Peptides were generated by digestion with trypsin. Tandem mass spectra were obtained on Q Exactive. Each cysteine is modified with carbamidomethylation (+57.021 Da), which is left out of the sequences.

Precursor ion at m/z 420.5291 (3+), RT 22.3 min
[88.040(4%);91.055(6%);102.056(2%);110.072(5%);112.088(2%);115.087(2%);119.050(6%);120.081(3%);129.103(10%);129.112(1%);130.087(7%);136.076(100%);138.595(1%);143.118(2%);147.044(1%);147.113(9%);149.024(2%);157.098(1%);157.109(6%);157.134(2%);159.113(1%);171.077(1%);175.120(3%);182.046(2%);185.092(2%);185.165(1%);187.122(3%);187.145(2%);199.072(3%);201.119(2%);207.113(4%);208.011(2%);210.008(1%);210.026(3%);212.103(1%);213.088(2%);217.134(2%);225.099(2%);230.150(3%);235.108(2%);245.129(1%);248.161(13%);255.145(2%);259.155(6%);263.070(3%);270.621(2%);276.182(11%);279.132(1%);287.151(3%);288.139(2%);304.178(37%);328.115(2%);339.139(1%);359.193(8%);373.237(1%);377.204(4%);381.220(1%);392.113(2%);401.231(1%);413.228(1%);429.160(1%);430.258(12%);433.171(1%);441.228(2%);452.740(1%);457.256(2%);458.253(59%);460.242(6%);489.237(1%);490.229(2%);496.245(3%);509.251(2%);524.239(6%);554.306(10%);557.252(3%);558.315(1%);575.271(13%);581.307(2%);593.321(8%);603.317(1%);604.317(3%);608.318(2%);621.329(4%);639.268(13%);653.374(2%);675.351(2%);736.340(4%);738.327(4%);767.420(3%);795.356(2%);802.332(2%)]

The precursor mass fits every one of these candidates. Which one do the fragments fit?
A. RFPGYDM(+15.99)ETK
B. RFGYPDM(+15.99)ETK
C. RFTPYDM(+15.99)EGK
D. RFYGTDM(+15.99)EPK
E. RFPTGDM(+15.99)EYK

It's A: RFPGYDM(+15.99)ETK. A count of matched b and y ions gives 11 for A, 7 for B, 2 for C, 2 for D and 4 for E.

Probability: 0.99
Matched peaks: 147.11 -> y1; 248.16 -> y2; 377.20 -> y3; 524.24 -> y4; 639.27 -> y5; 802.33 -> y6; 304.18 -> b2; 401.23 -> b3; 201.12 -> b3²⁺; 458.25 -> b4; 736.34 -> b6; 129.10 -> y1-H2O; 130.09 -> y1-NH3; 230.15 -> y2-H2O; 359.19 -> y3-H2O; 460.24 -> y4-CH4SO; 575.27 -> y5-CH4SO; 795.36 -> y7-CH4SO; 287.15 -> b2-NH3; 441.23 -> b4-NH3; 129.11 -> a1; 276.18 -> a2; 373.24 -> a3; 430.26 -> a4; 217.13 -> internal FP-CO; 245.13 -> internal FP; 263.07 -> internal DM(+15.99); 392.11 -> internal DM(+15.99)E; 433.17 -> internal PGYD; 88.04 -> imm(D); 102.06 -> imm(E); 112.09 -> imm(R-NH3); 120.08 -> imm(F); 136.08 -> imm(Y)